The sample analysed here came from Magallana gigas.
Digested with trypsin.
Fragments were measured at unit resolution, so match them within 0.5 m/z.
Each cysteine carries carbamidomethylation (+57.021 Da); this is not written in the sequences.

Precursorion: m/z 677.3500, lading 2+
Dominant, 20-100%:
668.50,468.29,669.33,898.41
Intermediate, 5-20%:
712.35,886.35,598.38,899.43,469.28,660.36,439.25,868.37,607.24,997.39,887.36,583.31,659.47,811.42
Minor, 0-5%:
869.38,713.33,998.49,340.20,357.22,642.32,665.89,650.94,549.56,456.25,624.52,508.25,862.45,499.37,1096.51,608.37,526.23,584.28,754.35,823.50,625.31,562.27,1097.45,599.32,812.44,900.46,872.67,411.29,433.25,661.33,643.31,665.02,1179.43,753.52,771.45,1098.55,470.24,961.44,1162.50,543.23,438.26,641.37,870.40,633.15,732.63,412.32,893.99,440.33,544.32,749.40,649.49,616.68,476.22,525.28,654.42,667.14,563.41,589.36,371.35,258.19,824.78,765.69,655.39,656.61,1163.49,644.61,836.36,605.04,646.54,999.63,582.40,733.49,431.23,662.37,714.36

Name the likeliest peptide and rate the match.
QEVVSVEDPPVR
Reliability: strong, 90%

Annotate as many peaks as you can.
prec-H2O²⁺ at 668.50, y4 at 468.29, y8 at 898.41, y6 at 712.35, b8 at 886.35, y8 13C at 899.43, y4 13C at 469.28, b4-NH3 at 439.25, b8-H2O at 868.37, b8 13C at 887.36, y5 at 583.31, y7 at 811.42, y6 13C at 713.33, b3-NH3 at 340.20, b3 at 357.22, b6 at 642.32, b4 at 456.25, y9²⁺ at 499.37, y10 at 1096.51, b5-NH3 at 526.23, y5 13C at 584.28, b7-NH3 at 754.35, y10 13C at 1097.45, y7 13C at 812.44, b6 13C at 643.31, b4-NH3 13C at 440.33